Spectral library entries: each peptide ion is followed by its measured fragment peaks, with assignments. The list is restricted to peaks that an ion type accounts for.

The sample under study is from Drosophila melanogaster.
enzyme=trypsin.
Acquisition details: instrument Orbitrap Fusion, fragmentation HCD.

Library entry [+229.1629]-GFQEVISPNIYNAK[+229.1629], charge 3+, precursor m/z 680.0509
120.081	9	Imm-F
136.075	19	Imm-Y
167.081	6	internal SP-H2O
184.108	8	internal PN-CO
185.092	5	internal SP
201.123	4	internal IS
212.103	46	internal PN
230.169	31	cleaved tag
299.134	7	internal SPN
325.187	10	internal PNI
376.275	29	y1
434.259	10	b2
447.312	27	y2
534.323	4	a3
544.329	5	y3-NH3
561.356	38	y3
562.319	21	b3
663.365	15	a4
691.360	100	b4
707.392	5	y4-NH3
724.418	51	y4
762.434	18	a5
790.429	71	b5
837.502	9	y5
875.517	5	a6
903.512	32	b6
951.543	5	y6
972.534	9	b7-H2O
990.545	24	b7
1048.598	8	y7
1201.639	6	b9
Certainty: confident, 99%

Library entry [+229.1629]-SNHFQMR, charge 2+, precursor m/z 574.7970
110.071	61	Imm-H
112.087	17	Imm-R-NH3
120.081	88	Imm-F
158.092	29	y1-NH3
175.119	72	y1
230.170	100	cleaved tag
276.134	14	internal FQ
289.133	20	y2-NH3
306.159	16	y2
317.203	19	b1
358.190	16	b4++
399.178	16	internal NHF
422.219	24	b5++
431.245	53	b2
540.309	45	a3
566.281	13	precursor-NH3++
568.304	88	b3
581.287	18	y4
687.376	15	a4
715.372	32	b4
718.345	17	y5
832.386	22	y6
843.432	17	b5
Certainty: confident, 99%

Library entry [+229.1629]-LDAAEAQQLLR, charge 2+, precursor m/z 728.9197
112.087	9	Imm-R-NH3
158.092	15	y1-NH3
175.119	94	y1
200.102	19	internal AQ
230.170	100	cleaved tag
257.124	10	internal QQ
271.176	15	y2-NH3
315.259	19	a1
328.162	11	internal AQQ
343.253	22	b1
458.280	56	b2
529.318	23	b3
600.355	33	b4
800.434	50	b6
857.486	10	y7
928.493	39	b7
999.556	86	y9
1056.552	27	b8
1114.582	38	y10
Certainty: confident, 99%

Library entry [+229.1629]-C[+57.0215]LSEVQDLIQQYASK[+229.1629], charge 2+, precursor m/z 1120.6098
136.076	21	Imm-Y
230.170	100	cleaved tag
376.275	40	y1
390.201	26	b1
463.309	10	y2
534.346	23	y3
590.317	20	b3
691.366	15	a4
697.409	25	y4
719.358	41	b4
818.430	16	b5
825.468	10	y5
953.526	21	y6
1061.515	43	b7
1174.595	24	b8
1287.682	19	b9
1294.719	13	y9
Certainty: probable, 90%